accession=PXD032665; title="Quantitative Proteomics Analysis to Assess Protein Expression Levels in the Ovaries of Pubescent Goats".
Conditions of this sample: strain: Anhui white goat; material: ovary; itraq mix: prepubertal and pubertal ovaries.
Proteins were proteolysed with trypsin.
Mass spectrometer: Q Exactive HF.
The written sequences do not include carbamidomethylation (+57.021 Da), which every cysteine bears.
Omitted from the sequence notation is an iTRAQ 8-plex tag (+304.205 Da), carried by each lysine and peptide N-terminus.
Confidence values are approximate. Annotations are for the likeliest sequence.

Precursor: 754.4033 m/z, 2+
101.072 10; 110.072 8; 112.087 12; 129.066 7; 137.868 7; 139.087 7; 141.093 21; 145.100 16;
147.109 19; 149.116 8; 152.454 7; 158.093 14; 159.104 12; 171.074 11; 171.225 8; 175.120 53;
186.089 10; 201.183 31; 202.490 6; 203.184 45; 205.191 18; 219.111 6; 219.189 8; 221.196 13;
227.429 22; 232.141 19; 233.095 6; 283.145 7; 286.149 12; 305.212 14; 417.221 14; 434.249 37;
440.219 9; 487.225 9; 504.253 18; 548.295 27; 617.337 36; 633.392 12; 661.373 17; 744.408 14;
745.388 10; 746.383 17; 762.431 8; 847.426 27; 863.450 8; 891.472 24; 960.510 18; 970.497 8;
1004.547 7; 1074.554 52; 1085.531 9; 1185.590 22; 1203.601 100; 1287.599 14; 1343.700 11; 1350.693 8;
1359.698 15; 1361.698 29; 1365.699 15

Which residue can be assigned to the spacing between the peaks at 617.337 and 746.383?
The spacing comes out at 129.046. That corresponds to glutamate (E), residue mass 129.043.

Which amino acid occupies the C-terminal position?
Arginine, written R.

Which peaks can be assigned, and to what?
| m/z | ion |
|---|---|
| 175.120 | y1 +R |
| 417.221 | y4 +GGQ |
| 504.253 | y5 +S |
| 617.337 | y6 +L |
| 746.383 | y7 +E |
| 847.426 | y8 +T |
| 960.510 | y9 +L |
| 1074.554 | y10 +N |
| 434.249 | b1 +E |
| 548.295 | b2 +N |
| 762.431 | b4 +LT |
| 891.472 | b5 +E |
| 1004.547 | b6 +L |
| 158.093 | y1-17 |
| 286.149 | y2-17 |
| 487.225 | y5-17 |
| 633.392 | a3 |
| 186.089 | int(GQ) |
| 101.072 | imm. Q |
| 112.087 | imm. R-17 |
| 305.212 | intact tag |

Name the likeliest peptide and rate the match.
ENLTELSGGQR - firm

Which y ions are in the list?
y1, y4, y5, y6, y7, y8, y9 and y10.

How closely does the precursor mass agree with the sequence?
Using the theoretical m/z of 754.4045, one obtains an error of -1.6 ppm.

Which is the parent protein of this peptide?
Structural maintenance of chromosomes protein (A0A8C2S8S0), residues 1083 to 1093; the same sequence is also encoded elsewhere (other genes: 7).

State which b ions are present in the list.
b1, b2, b4, b5 and b6.